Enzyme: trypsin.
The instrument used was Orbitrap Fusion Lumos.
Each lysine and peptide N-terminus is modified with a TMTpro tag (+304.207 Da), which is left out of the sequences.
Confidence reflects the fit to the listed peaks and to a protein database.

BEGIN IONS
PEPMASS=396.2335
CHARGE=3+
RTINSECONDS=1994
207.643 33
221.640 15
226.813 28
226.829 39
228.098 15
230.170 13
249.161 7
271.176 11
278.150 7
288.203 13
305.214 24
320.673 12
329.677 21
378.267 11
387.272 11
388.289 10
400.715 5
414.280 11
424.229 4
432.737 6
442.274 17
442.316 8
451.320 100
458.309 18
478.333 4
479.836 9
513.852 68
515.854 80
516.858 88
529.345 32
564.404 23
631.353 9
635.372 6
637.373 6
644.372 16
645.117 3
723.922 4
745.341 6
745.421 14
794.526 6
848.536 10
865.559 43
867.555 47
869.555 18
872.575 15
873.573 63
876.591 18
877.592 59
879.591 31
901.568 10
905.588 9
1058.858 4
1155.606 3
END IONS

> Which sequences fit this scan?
{"HTDAAVLR": "99%"}

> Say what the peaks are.
y2 at 288.203, y3 at 387.272, y4 at 458.309, y5 at 529.345, y6 at 644.372, y7 at 745.421, b1 at 442.274, b1^2+ at 221.640, b3^2+ at 329.677, b5^2+ at 400.715, y2-NH3 at 271.176, b3-H2O^2+ at 320.673, a1 at 414.280, whole tag at 305.214

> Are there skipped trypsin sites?
No site was missed.

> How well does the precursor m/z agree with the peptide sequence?
By calculation the m/z is 396.2336, which means an error of -0.3 ppm.

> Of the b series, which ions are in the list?
b1, b3 and b5.

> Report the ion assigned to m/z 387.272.
The peak at m/z 387.272 is the ion y3, which here means the last 3 residues (VLR), charge 1+.